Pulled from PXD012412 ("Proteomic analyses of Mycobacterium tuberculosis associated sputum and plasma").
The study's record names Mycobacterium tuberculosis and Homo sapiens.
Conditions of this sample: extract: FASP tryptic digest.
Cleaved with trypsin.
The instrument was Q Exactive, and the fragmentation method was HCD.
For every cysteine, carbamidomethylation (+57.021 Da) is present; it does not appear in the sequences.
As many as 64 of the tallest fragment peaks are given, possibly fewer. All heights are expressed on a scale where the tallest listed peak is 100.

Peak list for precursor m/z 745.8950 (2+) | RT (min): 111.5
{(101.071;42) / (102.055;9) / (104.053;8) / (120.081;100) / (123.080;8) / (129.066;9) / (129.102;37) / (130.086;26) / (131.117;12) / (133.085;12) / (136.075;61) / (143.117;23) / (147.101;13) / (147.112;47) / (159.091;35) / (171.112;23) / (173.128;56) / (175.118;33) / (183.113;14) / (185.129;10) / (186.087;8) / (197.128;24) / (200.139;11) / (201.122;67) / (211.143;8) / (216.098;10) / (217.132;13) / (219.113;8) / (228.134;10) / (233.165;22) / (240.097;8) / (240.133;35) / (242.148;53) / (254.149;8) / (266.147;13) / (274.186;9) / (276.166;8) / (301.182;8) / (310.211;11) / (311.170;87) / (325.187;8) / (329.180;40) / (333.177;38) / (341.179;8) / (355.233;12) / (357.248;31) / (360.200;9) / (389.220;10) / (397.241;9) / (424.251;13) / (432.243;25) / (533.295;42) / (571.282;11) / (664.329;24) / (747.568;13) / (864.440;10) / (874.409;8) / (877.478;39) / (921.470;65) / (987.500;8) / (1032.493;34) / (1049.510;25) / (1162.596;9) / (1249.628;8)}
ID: GALSLQGSIMTVGEK [0.99]
Mods: none
Chemical formula: C63H111N17O22S
Calculated monoisotopic mass: 1489.7810 Da
Intensity explained: 55%
Bonds covered: 12 of 14
Measured neutral mass: 1489.775 Da
Fragment ions:
{(101.071;42) [a2] / (102.055;9) [immonium E] / (104.053;8) [immonium M] / (120.081;100) [unassigned] / (123.080;8) [unassigned] / (129.066;9) [b2] / (129.102;37) [y1-H2O] / (130.086;26) [y1-NH3] / (131.117;12) [unassigned] / (133.085;12) [unassigned] / (136.075;61) [unassigned] / (143.117;23) [unassigned] / (147.101;13) [unassigned] / (147.112;47) [y1] / (159.091;35) [unassigned] / (171.112;23) [unassigned] / (173.128;56) [internal LS-CO] / (175.118;33) [unassigned] / (183.113;14) [internal LS-H2O] / (185.129;10) [internal AL] / (186.087;8) [internal QG] / (197.128;24) [unassigned] / (200.139;11) [unassigned] / (201.122;67) [internal LS] / (211.143;8) [unassigned] / (216.098;10) [unassigned] / (217.132;13) [unassigned] / (219.113;8) [unassigned] / (228.134;10) [unassigned] / (233.165;22) [unassigned] / (240.097;8) [unassigned] / (240.133;35) [unassigned] / (242.148;53) [b3] / (254.149;8) [unassigned] / (266.147;13) [unassigned] / (274.186;9) [unassigned] / (276.166;8) [unassigned] / (301.182;8) [unassigned] / (310.211;11) [unassigned] / (311.170;87) [b4-H2O] / (325.187;8) [unassigned] / (329.180;40) [b4] / (333.177;38) [y3] / (341.179;8) [unassigned] / (355.233;12) [unassigned] / (357.248;31) [unassigned] / (360.200;9) [unassigned] / (389.220;10) [y7++] / (397.241;9) [unassigned] / (424.251;13) [b5-H2O] / (432.243;25) [y4] / (533.295;42) [y5] / (571.282;11) [unassigned] / (664.329;24) [y6] / (747.568;13) [unassigned] / (864.440;10) [y8] / (874.409;8) [unassigned] / (877.478;39) [unassigned] / (921.470;65) [y9] / (987.500;8) [unassigned] / (1032.493;34) [y10-NH3] / (1049.510;25) [y10] / (1162.596;9) [y11] / (1249.628;8) [y12]}